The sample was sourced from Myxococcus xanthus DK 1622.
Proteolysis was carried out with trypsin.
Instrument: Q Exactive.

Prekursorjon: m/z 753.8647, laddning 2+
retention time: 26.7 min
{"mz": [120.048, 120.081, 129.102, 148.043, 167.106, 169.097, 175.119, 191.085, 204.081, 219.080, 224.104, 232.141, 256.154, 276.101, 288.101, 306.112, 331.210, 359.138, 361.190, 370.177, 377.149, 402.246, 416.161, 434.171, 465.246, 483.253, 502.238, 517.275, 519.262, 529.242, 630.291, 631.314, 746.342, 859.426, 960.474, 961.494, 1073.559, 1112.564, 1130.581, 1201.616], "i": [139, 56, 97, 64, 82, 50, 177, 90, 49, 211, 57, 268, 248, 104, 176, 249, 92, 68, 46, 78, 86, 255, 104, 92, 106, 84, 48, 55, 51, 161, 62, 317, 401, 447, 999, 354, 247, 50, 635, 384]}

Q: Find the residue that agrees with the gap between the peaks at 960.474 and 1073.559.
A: A gap of 113.085 fits leucine or isoleucine (L/I), residue mass 113.084.

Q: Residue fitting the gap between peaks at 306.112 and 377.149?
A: Spacing 71.037 -> alanine (A), residue mass 71.037.

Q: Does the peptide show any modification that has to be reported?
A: Yes: oxidation on M3.

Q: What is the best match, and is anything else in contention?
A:
#1 GTM(+15.99)AGLTLDNDAVGR | 99%

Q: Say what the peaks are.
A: y1+ +R at 175.119, y2+ +G at 232.141, y3+ +V at 331.210, y4+ +A at 402.246, y5+ +D at 517.275, y6+ +N at 631.314, y7+ +D at 746.342, y8+ +L at 859.426, y9+ +T at 960.474, y10+ +L at 1073.559, y11+ +G at 1130.581, y12+ +A at 1201.616, b3+ +GTM(+15.99) at 306.112, b4+ +A at 377.149, b5+ +G at 434.171, y11-H2O+ at 1112.564, b3-H2O+ at 288.101, b4-H2O+ at 359.138, b5-H2O+ at 416.161, b6-CH4SO+ at 483.253, b6-H2O+ at 529.242, b7-H2O+ at 630.291, int. M(+15.99)A-CO at 191.085, int. M(+15.99)A at 219.080, int. M(+15.99)AG at 276.101